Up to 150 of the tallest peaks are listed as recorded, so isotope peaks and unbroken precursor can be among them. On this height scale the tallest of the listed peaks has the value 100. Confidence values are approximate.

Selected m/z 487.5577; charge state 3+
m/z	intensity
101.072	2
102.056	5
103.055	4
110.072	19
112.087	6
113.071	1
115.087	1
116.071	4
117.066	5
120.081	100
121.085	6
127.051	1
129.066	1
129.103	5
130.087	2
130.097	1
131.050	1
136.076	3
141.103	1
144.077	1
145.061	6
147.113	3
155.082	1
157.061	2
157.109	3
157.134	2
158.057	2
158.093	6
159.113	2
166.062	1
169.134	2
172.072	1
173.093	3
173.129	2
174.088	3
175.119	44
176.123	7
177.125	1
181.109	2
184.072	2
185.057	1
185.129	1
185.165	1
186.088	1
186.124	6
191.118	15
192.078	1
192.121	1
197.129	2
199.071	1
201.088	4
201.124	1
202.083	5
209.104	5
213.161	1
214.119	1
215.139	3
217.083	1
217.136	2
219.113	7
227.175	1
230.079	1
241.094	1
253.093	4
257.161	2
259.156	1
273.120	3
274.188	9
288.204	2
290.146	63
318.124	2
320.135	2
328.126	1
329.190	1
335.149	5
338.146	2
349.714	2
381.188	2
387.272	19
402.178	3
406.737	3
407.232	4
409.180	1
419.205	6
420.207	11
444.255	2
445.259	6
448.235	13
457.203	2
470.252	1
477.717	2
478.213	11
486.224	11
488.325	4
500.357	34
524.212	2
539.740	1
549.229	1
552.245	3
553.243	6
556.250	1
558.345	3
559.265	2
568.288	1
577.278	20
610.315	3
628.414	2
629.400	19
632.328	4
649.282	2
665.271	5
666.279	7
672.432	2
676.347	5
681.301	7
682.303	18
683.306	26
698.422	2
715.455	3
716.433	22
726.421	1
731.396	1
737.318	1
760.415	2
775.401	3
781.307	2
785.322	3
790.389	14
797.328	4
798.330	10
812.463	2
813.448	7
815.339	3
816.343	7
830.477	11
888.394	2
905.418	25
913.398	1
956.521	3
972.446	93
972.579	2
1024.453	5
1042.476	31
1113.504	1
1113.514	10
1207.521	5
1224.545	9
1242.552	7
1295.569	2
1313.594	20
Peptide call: FAEAHDNVELC[+57.0215]R - 0.99
Formula: C61H93N19O21S | Error: -0.1 ppm | Share of listed intensity explained: 39% | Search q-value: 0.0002 | Taxon: Trypanosoma brucei | Observed mass: 1459.651 Da | Order not fixed by the main ion series: none
Interpreted peaks: 102.06 [Imm-E]; 110.07 [Imm-H]; 112.09 [Imm-R-17]; 120.08 [Imm-F]; 121.09 [Imm-F isotope]; 157.11 [y1-18]; 158.09 [y1-17]; 175.12 [y1]; 176.12 [y1 isotope]; 177.13 [y1 2nd isotope]; 191.12 [a2]; 192.12 [a2 isotope]; 219.11 [b2]; 318.12 [y2-17]; 320.14 [internal EAH-18]; 335.15 [y2]; 338.15 [internal EAH]; 448.24 [y3]; 556.25 [b5]; 559.27 [y4-18]; 577.28 [y4]; 676.35 [y5]; 785.32 [b7]; 790.39 [y6]; 888.39 [y7-17]; 905.42 [y7]; 1042.48 [y8]; 1113.51 [y9]; 1224.55 [y10-18]; 1242.55 [y10]; 1313.59 [y11]

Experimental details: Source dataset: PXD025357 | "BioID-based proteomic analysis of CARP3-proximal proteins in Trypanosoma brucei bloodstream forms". The sample was taken from Trypanosoma brucei. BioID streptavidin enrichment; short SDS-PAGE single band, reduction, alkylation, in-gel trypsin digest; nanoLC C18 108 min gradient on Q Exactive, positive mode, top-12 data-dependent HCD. Protein digestion was performed with trypsin. Instrument: Q Exactive. The peak lists were processed by MaxQuant, which moves fragments of known charge to their 1+ m/z.